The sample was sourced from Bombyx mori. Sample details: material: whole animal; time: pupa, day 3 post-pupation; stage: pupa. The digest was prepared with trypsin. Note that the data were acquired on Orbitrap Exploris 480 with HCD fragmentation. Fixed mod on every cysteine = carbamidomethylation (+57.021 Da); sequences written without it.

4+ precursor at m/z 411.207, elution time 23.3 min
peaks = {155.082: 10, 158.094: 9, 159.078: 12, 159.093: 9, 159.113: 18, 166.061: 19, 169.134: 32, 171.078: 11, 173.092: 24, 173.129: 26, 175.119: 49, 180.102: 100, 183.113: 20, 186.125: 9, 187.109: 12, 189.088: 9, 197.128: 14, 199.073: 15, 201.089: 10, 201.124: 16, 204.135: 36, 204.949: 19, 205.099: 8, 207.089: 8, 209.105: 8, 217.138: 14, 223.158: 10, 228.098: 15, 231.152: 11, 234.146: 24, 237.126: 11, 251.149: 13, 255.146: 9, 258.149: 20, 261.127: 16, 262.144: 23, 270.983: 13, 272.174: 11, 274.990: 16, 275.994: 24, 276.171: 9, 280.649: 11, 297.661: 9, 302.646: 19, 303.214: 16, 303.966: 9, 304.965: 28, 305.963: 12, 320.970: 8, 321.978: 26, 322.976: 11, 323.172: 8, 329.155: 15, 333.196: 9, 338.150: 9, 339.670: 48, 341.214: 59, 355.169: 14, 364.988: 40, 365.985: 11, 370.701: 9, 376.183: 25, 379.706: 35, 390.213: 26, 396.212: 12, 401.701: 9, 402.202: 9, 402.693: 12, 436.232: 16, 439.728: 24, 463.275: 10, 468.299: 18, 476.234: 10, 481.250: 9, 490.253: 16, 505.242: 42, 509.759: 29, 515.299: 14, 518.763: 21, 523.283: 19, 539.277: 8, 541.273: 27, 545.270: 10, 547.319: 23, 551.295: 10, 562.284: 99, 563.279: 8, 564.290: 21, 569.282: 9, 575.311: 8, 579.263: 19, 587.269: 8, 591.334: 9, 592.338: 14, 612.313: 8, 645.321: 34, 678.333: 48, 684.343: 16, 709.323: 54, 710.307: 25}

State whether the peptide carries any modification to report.
No modification to report.

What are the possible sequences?
KFGGDTGTSIHEAHGK, 99%

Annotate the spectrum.
y2 at 204.14; y5 at 541.27; y6 at 678.33; y6²⁺ at 339.67; y7²⁺ at 396.21; y8²⁺ at 439.73; y9²⁺ at 490.25; y10²⁺ at 518.76; y11²⁺ at 569.28; b2 at 276.17; b3 at 333.20; b4 at 390.21; b5 at 505.24; y2-H2O at 186.13; y2-NH3 at 187.11; y9-H2O²⁺ at 481.25; y10-H2O²⁺ at 509.76; b3-H2O²⁺ at 158.09

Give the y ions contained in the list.
y2, y5, y6, y7, y8, y9, y10 and y11.

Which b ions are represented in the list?
b2, b3, b4 and b5.

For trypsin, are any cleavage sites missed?
1: after K1.